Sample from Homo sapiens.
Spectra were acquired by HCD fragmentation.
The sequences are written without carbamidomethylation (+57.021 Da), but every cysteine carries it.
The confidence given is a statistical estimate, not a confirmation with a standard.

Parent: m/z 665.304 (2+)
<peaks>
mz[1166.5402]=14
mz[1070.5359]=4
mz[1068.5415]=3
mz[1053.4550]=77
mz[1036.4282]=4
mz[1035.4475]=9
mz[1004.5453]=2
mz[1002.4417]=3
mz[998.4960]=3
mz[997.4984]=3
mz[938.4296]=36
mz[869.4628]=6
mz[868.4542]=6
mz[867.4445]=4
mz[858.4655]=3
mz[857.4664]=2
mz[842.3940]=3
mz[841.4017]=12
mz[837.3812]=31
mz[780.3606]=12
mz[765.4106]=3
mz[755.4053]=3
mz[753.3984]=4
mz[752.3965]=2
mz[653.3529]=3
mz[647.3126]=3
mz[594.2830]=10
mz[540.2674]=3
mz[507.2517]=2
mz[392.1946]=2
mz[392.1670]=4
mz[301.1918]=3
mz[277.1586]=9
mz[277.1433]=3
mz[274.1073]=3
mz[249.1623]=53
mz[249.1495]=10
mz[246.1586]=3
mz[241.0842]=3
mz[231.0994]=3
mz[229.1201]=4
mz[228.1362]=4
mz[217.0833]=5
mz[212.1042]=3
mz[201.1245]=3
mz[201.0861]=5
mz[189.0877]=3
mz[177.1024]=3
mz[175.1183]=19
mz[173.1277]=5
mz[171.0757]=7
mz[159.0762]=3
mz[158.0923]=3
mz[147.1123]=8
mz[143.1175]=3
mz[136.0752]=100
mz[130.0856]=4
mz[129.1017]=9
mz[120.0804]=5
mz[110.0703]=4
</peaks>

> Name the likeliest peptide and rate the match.
YLDTGDASNFAR - confident

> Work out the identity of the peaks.
136.0752  imm. Y
1053.4550  y(10)
249.1623  a(2)
938.4296  y(9)
837.3812  y(8)
175.1183  y(1)
1166.5402  y(11)
780.3606  y(7)
1035.4475  y(10)-H2O
120.0804  imm. F
217.0833  internal-DT
1036.4282  y(10)-NH3
158.0923  y(1)-NH3
159.0762  internal-TG
189.0877  internal-DT-CO
246.1586  y(2)

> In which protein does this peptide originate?
Pancreatic triacylglycerol lipase (PNLIP, P16233), residues 343 to 354.

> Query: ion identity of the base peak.
The peak at m/z 136.0752 is the ion imm. Y, which here means the immonium ion of tyrosine.